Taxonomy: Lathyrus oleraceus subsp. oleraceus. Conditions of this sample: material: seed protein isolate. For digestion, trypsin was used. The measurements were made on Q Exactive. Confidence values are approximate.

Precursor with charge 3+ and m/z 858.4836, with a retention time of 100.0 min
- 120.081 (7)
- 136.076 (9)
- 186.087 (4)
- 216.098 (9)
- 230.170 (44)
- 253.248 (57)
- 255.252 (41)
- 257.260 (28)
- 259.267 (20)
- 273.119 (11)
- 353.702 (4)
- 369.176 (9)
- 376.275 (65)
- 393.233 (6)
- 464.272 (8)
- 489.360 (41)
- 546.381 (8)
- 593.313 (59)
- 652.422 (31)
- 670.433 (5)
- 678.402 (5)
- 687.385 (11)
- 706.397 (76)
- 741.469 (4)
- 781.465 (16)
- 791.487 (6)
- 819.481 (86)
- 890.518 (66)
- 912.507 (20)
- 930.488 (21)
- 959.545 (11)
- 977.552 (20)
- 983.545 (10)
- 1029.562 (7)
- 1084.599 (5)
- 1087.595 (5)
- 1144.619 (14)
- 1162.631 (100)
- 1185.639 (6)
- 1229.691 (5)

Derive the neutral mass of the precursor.
Mass (neutral) 2572.429 Da, computed as (m/z − 1.00728) × 3.

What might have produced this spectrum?
[TMT6plex]-YAEILASQGLLTTAMEYLK[TMT6plex] (confidence 0.99)

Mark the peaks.
y(1)+ = 376.275, y(2)+ = 489.360, y(3)+ = 652.422, y(4)+ = 781.465, y(5)+ = 912.507, y(6)+ = 983.545, y(7)+ = 1084.599, y(8)+ = 1185.639, b(1)+ = 393.233, b(2)+ = 464.272, b(3)+ = 593.313, b(4)+ = 706.397, b(5)+ = 819.481, b(6)+ = 890.518, b(7)+ = 977.552, b(9)+ = 1162.631, b(7)-H2O+ = 959.545, b(8)-H2O+ = 1087.595, b(9)-H2O+ = 1144.619, a(4)+ = 678.402, a(5)+ = 791.487, int. QG = 186.087, int. SQ = 216.098, int. SQG = 273.119, imm(Y) = 136.076, whole tag = 230.170